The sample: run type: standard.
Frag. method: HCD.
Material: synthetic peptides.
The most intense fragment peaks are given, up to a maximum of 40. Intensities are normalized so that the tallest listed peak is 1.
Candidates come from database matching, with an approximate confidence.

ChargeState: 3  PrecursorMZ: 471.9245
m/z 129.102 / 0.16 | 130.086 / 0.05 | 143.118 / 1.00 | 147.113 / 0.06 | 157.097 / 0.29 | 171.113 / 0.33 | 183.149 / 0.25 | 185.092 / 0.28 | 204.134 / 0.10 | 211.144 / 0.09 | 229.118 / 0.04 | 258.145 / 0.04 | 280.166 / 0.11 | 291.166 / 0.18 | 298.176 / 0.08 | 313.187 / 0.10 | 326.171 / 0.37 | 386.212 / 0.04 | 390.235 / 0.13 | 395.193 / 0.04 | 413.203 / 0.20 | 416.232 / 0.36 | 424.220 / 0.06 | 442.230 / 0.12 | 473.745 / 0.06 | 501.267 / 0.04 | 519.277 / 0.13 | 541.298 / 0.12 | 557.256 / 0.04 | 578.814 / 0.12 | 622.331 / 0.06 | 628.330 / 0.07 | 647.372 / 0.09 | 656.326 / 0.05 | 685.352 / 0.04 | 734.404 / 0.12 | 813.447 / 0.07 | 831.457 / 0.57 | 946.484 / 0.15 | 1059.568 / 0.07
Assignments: 147.113 is y1 +K, 204.134 is y2 +G, 291.166 is y3 +S, 390.235 is y4 +V, 519.277 is y5 +E, 647.372 is y6 +K, 734.404 is y7 +S, 831.457 is y8 +P, 416.232 is y8++, 946.484 is y9 +D, 473.745 is y9++, 1059.568 is y10 +L, 578.814 is y11++ +P, 386.212 is y11+++, 622.331 is y12++ +S, 171.113 is b2 +AV, 258.145 is b3 +S, 129.102 is y1-H2O, 130.086 is y1-NH3, 501.267 is y5-H2O, 813.447 is y8-H2O, 143.118 is a2, 157.097 is int SP-CO, 183.149 is int PL-CO, 185.092 is int SP, 211.144 is int PL, 229.118 is int LD, 280.166 is int SPL-H2O, 298.176 is int SPL, 313.187 is int PSK, 326.171 is int PLD, 413.203 is int SPLD, 442.230 is int PSKE, 541.298 is int PSKEV, 628.330 is int PSKEVS
Putative IDs:
1) AVSPLDPSKEVSGK [99%]
Modifications: none | Chemical formula: C61H104N16O22 | Calculated monoisotopic mass: 1412.7511 Da | Observed mass: 1412.752 Da